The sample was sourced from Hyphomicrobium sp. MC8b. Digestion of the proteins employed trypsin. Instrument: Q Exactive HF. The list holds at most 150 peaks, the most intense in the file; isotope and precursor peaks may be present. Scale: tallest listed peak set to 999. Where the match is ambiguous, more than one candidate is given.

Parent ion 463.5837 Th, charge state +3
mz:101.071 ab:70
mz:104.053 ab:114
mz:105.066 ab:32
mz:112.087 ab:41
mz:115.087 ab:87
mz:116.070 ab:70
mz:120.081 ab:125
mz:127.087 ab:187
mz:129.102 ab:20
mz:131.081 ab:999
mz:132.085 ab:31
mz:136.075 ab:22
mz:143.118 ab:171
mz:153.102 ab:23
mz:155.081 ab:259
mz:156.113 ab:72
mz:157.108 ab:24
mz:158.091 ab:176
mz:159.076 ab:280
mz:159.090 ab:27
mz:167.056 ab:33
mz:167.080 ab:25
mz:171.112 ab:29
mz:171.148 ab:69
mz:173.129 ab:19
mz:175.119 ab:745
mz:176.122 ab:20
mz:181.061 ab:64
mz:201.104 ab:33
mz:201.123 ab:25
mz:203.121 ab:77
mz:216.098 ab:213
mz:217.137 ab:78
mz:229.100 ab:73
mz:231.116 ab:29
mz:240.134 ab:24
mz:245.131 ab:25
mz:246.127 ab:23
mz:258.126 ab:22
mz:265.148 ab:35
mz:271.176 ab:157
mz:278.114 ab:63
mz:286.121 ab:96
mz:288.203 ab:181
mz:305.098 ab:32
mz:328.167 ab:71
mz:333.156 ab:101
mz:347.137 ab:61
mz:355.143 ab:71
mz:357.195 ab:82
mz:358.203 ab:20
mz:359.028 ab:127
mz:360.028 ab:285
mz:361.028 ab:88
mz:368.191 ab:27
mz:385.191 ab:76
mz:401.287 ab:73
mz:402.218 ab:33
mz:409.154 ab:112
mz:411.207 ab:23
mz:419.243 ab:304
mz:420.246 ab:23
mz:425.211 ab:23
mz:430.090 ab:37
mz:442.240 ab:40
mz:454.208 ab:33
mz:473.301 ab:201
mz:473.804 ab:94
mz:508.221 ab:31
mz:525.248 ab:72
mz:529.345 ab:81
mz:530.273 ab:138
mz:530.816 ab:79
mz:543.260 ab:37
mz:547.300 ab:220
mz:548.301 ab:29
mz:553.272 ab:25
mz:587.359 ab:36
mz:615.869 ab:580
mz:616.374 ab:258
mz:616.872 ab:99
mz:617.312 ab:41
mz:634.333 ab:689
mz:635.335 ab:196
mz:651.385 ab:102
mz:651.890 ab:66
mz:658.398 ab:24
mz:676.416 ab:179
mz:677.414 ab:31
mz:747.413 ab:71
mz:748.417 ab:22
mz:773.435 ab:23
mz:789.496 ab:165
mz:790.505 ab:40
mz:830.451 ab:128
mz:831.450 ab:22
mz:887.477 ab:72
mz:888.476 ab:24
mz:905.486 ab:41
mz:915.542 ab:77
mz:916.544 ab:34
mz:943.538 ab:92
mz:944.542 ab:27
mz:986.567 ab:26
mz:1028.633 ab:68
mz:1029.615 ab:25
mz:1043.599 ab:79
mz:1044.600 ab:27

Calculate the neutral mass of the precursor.
1387.729 Da, which is the difference m/z − 1.00728 multiplied by 3.

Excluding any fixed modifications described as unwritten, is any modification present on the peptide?
No modifications to list.

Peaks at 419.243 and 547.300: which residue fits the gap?
Here the gap is 128.057, a match for glutamine (Q) with its residue mass of 128.059.

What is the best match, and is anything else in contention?
GPMVVSALSQMLR [0.99]

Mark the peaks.
175.119 y1, 634.333 y5, 419.243 y3, 155.081 b2, 547.300 y4, 635.335 y5 isotope, 127.087 a2, 288.203 y2, 158.091 y1-NH3, 271.176 y2-NH3, 530.273 y4-NH3, 104.053 Imm-M, 286.121 b3, 357.195 a4, 385.191 b4, 887.477 y8-H2O, 747.413 y6, 328.167 int PMV, 101.071 Imm-Q, 347.137 int SQM, 905.486 y8, 112.087 Imm-R-NH3, 617.312 y5-NH3, 402.218 y3-NH3, 548.301 y4 isotope, 157.108 y1-H2O, 888.476 y8-H2O isotope, 420.246 y3 isotope, 748.417 y6 isotope, 258.126 a3, 176.122 y1 isotope

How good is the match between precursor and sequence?
The m/z should be 463.5845 in theory, so the error is -1.7 ppm.